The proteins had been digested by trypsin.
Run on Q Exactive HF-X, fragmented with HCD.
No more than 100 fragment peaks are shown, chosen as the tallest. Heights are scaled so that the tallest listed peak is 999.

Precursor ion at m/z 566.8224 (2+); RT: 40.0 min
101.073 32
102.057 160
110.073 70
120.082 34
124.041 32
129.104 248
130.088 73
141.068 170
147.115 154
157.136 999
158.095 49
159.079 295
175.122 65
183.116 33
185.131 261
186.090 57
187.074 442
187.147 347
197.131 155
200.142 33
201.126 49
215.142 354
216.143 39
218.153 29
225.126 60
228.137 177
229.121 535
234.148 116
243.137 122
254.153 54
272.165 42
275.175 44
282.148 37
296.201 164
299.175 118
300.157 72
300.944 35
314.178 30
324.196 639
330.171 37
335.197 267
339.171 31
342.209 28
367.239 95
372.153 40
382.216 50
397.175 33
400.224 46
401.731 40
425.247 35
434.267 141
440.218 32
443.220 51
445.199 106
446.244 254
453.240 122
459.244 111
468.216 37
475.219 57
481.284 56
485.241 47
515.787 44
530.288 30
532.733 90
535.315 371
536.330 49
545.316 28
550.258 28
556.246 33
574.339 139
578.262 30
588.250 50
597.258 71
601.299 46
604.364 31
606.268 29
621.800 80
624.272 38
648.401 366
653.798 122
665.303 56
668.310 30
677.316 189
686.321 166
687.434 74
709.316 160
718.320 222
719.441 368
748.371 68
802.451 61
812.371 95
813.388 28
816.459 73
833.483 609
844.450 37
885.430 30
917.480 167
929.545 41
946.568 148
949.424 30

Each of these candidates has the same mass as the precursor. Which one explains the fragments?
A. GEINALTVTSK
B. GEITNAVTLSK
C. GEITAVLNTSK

A
Match counts for b and y ions: 12 for A, 6 for B and 7 for C.

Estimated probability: 0.99
Explained peaks: 147.115 is y1, 234.148 is y2, 335.197 is y3, 434.267 is y4, 535.315 is y5, 648.401 is y6, 719.441 is y7, 833.483 is y8, 946.568 is y9, 187.074 is b2, 300.157 is b3, 485.241 is b5, 129.104 is y1-H2O, 130.088 is y1-NH3, 816.459 is y8-NH3, 929.545 is y9-NH3, 282.148 is b3-H2O, 397.175 is b4-NH3, 468.216 is b5-NH3, 159.079 is a2, 272.165 is a3, 299.175 is internal INA, 400.224 is internal NALT, 102.057 is E immonium